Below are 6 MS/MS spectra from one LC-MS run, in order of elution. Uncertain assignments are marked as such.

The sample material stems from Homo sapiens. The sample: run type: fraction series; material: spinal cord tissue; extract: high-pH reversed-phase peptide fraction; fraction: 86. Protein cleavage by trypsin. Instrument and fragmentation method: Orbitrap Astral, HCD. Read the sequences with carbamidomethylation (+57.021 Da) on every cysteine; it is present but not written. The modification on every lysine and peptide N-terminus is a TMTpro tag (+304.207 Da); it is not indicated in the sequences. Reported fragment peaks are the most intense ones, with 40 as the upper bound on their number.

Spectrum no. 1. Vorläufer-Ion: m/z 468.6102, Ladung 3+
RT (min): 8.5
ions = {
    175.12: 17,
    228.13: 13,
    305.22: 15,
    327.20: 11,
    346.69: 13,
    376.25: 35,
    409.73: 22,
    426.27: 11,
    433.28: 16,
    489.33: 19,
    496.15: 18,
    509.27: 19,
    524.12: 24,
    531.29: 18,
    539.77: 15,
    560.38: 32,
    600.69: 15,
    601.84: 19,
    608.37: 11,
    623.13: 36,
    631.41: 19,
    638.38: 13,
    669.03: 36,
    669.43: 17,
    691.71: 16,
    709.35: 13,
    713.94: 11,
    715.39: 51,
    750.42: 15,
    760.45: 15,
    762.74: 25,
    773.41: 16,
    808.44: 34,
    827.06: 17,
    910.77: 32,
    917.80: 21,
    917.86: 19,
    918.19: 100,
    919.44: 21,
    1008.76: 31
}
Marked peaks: 175.12: y1 +R, 531.29: y4 +N[Deamidated]QL, 773.41: y6 +EL, 376.25: b1 +A, 489.33: b2 +L, 560.38: b3 +A, 631.41: b4 +A, 760.45: b5 +E, 305.22: tag ion
Likeliest peptide: ALAAELN[Deamidated]QLR
How sure: leaning
Alternatives: ALAAELNQ[Deamidated]LR (doubtful)
These differ only in where the modification sits.
Taxon: Homo sapiens

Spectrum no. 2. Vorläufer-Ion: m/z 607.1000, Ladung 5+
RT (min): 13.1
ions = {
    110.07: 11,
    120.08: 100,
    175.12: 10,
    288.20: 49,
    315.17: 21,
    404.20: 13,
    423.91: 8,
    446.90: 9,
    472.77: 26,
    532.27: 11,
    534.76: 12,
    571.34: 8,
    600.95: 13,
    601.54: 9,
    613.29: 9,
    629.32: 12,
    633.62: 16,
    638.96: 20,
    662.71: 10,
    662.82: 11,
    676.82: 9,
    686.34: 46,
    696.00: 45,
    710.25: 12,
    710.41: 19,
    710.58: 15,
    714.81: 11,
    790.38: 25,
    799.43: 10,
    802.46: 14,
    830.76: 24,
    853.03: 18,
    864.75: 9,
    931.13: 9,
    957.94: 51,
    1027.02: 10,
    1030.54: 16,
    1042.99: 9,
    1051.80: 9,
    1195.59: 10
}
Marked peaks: 175.12: y1 +R, 288.20: y2 +L, 532.27: y4 +ED, 629.32: y5 +P, 315.17: y5^2, 686.34: y6 +G, 799.43: y7 +L, 404.20: b4^2, 534.76: b6^2 +FN, 676.82: b8^2 +FH, 790.38: b10^2 +IN, 957.94: b13^2 +YGD, 638.96: b13^3, 1042.99: b15^2 +LG, 110.07: immonium H, 120.08: immonium F
Likeliest peptide: YSHDFNFHINYGDLGFLGPEDLR picked at isotope +1
How sure: confident
PTMs: only the fixed ones | Chemical formula: C134[13C]7H197N33[15N]2O40 | Intensity explained: 54% | Taxon: Homo sapiens | Order not fixed by the main ion series: Y1-D4, F5-N6, F7-H8, I9-N10, Y11-D13, L14-G15, E20-D21

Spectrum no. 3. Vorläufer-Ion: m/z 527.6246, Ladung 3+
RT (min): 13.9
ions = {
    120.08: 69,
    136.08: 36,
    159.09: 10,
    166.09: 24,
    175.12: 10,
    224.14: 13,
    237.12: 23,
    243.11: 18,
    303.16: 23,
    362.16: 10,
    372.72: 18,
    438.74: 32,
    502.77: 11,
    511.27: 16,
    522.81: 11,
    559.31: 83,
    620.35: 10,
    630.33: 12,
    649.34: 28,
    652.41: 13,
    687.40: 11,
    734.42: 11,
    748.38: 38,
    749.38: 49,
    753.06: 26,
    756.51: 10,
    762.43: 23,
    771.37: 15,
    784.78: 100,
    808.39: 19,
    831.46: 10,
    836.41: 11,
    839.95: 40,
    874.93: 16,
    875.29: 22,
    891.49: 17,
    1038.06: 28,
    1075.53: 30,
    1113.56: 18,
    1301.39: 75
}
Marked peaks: 166.09: y1 +F, 237.12: y2 +A, 649.34: b3 +ENT, 762.43: b4 +L, 120.08: immonium F
Likeliest peptide: ENTLNQLVGAAF
How sure: leaning

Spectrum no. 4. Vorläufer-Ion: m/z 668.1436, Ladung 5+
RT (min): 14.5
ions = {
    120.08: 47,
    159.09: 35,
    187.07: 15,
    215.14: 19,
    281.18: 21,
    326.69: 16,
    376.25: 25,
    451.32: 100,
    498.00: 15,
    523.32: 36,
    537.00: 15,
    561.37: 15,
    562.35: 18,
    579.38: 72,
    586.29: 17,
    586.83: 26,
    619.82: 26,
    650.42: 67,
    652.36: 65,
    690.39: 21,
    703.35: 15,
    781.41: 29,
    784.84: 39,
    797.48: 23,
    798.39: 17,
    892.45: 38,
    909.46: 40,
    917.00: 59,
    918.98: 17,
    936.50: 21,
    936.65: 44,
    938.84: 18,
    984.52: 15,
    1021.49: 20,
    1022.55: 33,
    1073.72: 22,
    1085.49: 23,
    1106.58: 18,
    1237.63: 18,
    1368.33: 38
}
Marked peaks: 451.32: y1 +K, 579.38: y2 +Q, 650.42: y3 +A, 797.48: y4 +F, 376.25: b1 +A, 523.32: b2 +F, 652.36: b3 +E, 781.41: b4 +E, 909.46: b5 +Q, 1022.55: b6 +L, 1237.63: b8 +QS, 562.35: y2-17, 187.07: int GE, 215.14: int TL, 120.08: immonium F, 159.09: immonium W
Likeliest peptide: AFEEQLQSWCQAAGEGVTLEFAQK picked at isotope +1
How sure: fairly confident
PTMs: only the fixed ones | Chemical formula: C136[13C]14H229N33[15N]4O46S | Intensity explained: 53% | Taxon: Homo sapiens | Order not fixed by the main ion series: Q7-S8, W9-E20

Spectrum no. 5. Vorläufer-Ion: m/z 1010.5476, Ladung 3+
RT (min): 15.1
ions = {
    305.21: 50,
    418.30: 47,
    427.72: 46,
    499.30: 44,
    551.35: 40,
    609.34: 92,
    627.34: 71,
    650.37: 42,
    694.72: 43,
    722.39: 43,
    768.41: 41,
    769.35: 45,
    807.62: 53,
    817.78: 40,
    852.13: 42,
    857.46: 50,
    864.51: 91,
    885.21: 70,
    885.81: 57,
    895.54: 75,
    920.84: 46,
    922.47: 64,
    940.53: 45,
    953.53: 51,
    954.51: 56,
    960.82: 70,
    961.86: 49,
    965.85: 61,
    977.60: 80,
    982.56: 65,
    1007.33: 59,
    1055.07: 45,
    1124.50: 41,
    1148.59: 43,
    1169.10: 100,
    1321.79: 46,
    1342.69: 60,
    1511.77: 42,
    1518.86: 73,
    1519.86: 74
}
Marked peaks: 499.30: y5, 940.53: y10, 1518.86: y16, 864.51: b5, 977.60: b6 +I, 305.21: tag ion, 1519.86: y16+i
Likeliest peptide: AIVFEIM[Oxidation]EAGEPTGPILGAEALPGGLR picked at isotope +1
How sure: tentative

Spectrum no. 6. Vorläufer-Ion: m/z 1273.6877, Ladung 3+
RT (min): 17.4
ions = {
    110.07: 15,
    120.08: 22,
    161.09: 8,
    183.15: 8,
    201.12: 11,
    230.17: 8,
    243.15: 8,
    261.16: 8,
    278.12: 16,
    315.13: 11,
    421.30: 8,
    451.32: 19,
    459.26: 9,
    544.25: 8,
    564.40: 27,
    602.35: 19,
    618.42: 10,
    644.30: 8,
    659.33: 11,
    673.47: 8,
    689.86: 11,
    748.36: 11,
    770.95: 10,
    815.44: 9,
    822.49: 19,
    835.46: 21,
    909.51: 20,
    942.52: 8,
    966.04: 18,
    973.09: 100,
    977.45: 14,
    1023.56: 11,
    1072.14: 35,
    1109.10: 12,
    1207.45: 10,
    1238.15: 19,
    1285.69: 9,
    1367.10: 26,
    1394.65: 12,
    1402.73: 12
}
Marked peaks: 451.32: y1 +K, 564.40: y2 +L, 822.49: y4 +EE, 770.95: b8^2, 835.46: b9^2 +E, 120.08: immonium F
Likeliest peptide: EDSYKPIVEFIDAQFEAYLQEELK picked at isotope +2
How sure: tentative